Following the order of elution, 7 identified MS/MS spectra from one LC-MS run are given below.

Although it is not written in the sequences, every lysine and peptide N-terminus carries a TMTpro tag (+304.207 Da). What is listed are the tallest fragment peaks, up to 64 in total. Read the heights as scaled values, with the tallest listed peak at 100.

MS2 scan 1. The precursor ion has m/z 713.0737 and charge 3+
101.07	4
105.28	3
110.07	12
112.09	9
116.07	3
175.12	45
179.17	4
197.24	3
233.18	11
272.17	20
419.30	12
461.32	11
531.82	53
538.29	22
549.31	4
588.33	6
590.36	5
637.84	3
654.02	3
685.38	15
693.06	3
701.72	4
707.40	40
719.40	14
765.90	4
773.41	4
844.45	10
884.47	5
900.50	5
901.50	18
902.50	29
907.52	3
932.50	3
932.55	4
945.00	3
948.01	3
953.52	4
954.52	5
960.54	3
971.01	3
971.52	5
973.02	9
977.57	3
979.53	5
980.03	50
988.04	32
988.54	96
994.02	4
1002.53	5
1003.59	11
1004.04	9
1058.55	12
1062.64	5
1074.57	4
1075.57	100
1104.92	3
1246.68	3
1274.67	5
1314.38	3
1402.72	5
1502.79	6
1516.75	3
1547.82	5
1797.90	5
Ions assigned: 101.07 = Imm-Q | 112.09 = Imm-R-NH3 | 175.12 = y1+ | 461.32 = b1+ | 531.82 = y6++ | 538.29 = b7++ | 590.36 = b2+ | 637.84 = b9++ | 707.40 = precursor-NH3+++ | 719.40 = b3+ | 765.90 = b11++ | 773.41 = b4-NH3+ | 844.45 = b5-NH3+ | 932.55 = a6+ | 960.54 = b6+ | 1058.55 = b7-NH3+ | 1062.64 = y6+ | 1075.57 = b7+ | 1246.68 = a9+ | 1274.67 = b9+ | 1402.72 = b10+
Likeliest peptide: REEAAVDAQQQKR
How sure: 0.99
Other candidates: none

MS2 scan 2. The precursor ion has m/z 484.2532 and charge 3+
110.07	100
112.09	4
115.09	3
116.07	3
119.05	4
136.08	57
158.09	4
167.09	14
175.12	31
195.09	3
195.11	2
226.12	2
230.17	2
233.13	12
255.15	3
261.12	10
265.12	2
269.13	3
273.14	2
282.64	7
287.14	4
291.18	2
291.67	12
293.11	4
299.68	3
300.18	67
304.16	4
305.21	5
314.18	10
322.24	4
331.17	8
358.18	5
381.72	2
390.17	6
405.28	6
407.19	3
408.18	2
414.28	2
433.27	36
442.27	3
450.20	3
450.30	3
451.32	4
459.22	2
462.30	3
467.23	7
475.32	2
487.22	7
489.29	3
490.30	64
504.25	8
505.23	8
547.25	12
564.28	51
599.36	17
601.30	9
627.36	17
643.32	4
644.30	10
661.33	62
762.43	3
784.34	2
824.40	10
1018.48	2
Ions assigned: 110.07 = Imm-H | 112.09 = Imm-R-NH3 | 136.08 = Imm-Y | 158.09 = y1-NH3+ | 167.09 = internal GH-CO | 175.12 = y1+ | 195.09 = internal GH | 195.11 = internal PP | 233.13 = internal YP-CO | 261.12 = internal YP | 265.12 = internal YE-CO | 282.64 = y4++ | 287.14 = y2-NH3+ | 293.11 = internal YE | 304.16 = y2+ | 305.21 = tag ion | 314.18 = b3++ | 331.17 = y5++ | 358.18 = internal YPP | 390.17 = internal PYE | 405.28 = a1+ | 433.27 = b1+ | 450.20 = y3-NH3+ | 462.30 = a2+ | 467.23 = y3+ | 487.22 = internal PPYE | 490.30 = b2+ | 547.25 = y4-NH3+ | 564.28 = y4+ | 599.36 = a3+ | 627.36 = b3+ | 643.32 = y5-H2O+ | 644.30 = y5-NH3+ | 661.33 = y5+ | 824.40 = y6+ | 1018.48 = y8+
Likeliest peptide: QGHYPPYER
How sure: 0.99
Other candidates: none

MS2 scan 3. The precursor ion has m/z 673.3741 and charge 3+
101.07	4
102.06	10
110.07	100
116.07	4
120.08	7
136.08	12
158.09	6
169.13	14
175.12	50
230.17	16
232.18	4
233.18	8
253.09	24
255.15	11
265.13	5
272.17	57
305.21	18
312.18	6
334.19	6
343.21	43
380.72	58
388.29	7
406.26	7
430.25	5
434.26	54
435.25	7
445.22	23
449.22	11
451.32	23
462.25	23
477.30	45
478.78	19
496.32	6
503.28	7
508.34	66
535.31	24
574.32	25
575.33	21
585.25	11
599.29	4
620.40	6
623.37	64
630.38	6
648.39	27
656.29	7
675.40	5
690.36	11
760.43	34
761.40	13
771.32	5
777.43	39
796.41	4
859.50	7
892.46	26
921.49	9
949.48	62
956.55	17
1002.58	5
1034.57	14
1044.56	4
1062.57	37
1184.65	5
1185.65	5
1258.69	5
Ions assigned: 102.06 = Imm-E | 110.07 = Imm-H | 253.09 = internal HD | 305.21 = tag ion | 334.19 = internal PVH | 380.72 = y4++ | 406.26 = a1+ | 430.25 = y5++ | 434.26 = b1+ | 449.22 = internal PVHD | 451.32 = y1+ | 478.78 = y6++ | 508.34 = y2+ | 535.31 = b2+ | 620.40 = a3+ | 623.37 = y3+ | 630.38 = b3-H2O+ | 648.39 = b3+ | 760.43 = y4+ | 777.43 = b4+ | 859.50 = y5+ | 892.46 = b5+ | 921.49 = a6+ | 949.48 = b6+ | 956.55 = y6+ | 1034.57 = a7+ | 1044.56 = b7-H2O+ | 1062.57 = b7+ | 1258.69 = b9+
Likeliest peptide: ETLEDGLPVHDGK
How sure: 0.99
Other candidates: none

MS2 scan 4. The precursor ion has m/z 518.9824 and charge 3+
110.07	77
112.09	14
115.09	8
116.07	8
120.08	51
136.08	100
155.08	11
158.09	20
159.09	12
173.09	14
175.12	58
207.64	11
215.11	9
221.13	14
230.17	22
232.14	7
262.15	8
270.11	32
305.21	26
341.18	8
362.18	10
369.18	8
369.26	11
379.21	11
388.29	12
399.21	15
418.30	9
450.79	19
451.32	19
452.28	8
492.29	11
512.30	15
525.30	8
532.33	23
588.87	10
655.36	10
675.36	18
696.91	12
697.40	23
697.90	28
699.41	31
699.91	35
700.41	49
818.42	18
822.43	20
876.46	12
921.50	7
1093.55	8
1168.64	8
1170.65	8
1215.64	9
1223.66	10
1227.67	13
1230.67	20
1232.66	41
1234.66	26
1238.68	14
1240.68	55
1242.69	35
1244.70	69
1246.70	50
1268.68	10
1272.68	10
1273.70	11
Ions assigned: 112.09 = Imm-R-NH3 | 120.08 = Imm-F | 136.08 = Imm-Y | 158.09 = y1-NH3+ | 175.12 = y1+ | 215.11 = y2-NH3+ | 232.14 = y2+ | 305.21 = tag ion | 362.18 = y3-NH3+ | 369.26 = b1++ | 379.21 = y3+ | 450.79 = b2++ | 492.29 = y4+ | 532.33 = b3++ | 588.87 = b4++ | 655.36 = y5+ | 818.42 = y6+
Likeliest peptide: KYYLFGR
How sure: 0.99
Other candidates: none

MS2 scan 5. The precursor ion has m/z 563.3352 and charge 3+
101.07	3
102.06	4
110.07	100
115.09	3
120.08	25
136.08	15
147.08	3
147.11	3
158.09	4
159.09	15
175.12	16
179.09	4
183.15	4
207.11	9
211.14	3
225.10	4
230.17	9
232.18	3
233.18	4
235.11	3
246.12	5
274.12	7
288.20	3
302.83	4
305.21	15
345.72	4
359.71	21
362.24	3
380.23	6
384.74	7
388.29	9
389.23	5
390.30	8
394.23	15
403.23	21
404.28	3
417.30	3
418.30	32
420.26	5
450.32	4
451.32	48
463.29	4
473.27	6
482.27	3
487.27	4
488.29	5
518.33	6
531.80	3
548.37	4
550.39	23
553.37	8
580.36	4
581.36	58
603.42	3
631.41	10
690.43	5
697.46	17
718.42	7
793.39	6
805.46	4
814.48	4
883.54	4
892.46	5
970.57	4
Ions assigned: 110.07 = Imm-H | 120.08 = Imm-F | 136.08 = Imm-Y | 159.09 = Imm-W | 225.10 = internal HS | 246.12 = internal SW-CO | 274.12 = internal SW | 305.21 = tag ion | 359.71 = b3++ | 390.30 = a1+ | 394.23 = b4-H2O++ | 403.23 = b4++ | 418.30 = b1+ | 451.32 = y1+ | 487.27 = b5-H2O++ | 550.39 = y2+ | 553.37 = a2+ | 581.36 = b2+ | 690.43 = a3+ | 697.46 = y3+ | 718.42 = b3+ | 805.46 = b4+ | 883.54 = y4+ | 970.57 = y5+
Likeliest peptide: LYHSWFVK
How sure: 0.99
Other candidates: none

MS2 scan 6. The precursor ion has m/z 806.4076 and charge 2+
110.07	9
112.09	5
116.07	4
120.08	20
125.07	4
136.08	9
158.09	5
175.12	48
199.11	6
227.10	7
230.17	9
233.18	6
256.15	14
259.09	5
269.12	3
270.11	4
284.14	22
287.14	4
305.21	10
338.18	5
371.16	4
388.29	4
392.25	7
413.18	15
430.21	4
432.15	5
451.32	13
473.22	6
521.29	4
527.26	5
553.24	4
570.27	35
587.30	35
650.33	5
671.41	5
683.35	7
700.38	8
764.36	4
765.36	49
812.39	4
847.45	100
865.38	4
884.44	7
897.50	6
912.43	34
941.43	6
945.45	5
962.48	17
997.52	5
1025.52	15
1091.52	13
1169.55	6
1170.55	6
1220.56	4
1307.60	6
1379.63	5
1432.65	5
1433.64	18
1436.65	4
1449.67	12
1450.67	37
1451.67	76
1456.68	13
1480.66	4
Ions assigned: 112.09 = Imm-R-NH3 | 120.08 = Imm-F | 158.09 = y1-NH3+ | 175.12 = y1+ | 256.15 = internal PW-CO | 259.09 = internal EE | 284.14 = internal PW | 287.14 = y2-NH3+ | 305.21 = tag ion | 392.25 = b1+ | 413.18 = internal PWE | 473.22 = y3-NH3+ | 521.29 = b2+ | 570.27 = y4-NH3+ | 587.30 = y4+ | 650.33 = b3+ | 683.35 = y5-NH3+ | 700.38 = y5+ | 765.36 = b4+ | 847.45 = y6+ | 884.44 = a5+ | 912.43 = b5+ | 945.45 = y7-NH3+ | 962.48 = y7+ | 997.52 = a6+ | 1025.52 = b6+ | 1091.52 = y8+ | 1220.56 = y9+
Likeliest peptide: SEEDFLPWER
How sure: 0.99
Other candidates: none

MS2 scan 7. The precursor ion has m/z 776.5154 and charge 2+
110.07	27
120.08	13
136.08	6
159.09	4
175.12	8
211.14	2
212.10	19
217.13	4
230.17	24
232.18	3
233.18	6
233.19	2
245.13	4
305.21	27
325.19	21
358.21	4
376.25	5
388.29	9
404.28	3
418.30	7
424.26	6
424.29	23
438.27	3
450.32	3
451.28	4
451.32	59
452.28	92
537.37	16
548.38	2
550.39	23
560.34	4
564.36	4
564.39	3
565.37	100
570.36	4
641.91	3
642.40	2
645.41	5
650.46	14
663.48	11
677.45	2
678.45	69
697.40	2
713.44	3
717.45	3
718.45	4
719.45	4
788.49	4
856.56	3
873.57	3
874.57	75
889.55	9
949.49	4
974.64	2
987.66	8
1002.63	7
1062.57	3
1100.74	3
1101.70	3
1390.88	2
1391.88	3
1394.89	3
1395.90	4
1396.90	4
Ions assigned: 120.08 = Imm-F | 211.14 = internal IP | 212.10 = internal PN | 305.21 = tag ion | 325.19 = internal IPN | 424.26 = internal PNIV | 424.29 = a1+ | 438.27 = internal IIPN | 451.32 = y1+ | 452.28 = b1+ | 537.37 = a2+ | 550.39 = y2+ | 565.37 = b2+ | 650.46 = a3+ | 663.48 = y3+ | 678.45 = b3+ | 874.57 = y5+ | 889.55 = b5+ | 974.64 = a6+ | 987.66 = y6+ | 1002.63 = b6+ | 1100.74 = y7+ | 1101.70 = b7+
Likeliest peptide: FIIPNIVK
How sure: 0.99
Other candidates: none

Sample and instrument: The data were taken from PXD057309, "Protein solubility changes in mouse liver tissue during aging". This sample is of Mus musculus origin. Sample details: run type: fraction series; material: liver; fraction: 22. Protease: trypsin. Instrument: Orbitrap Exploris 480, HCD.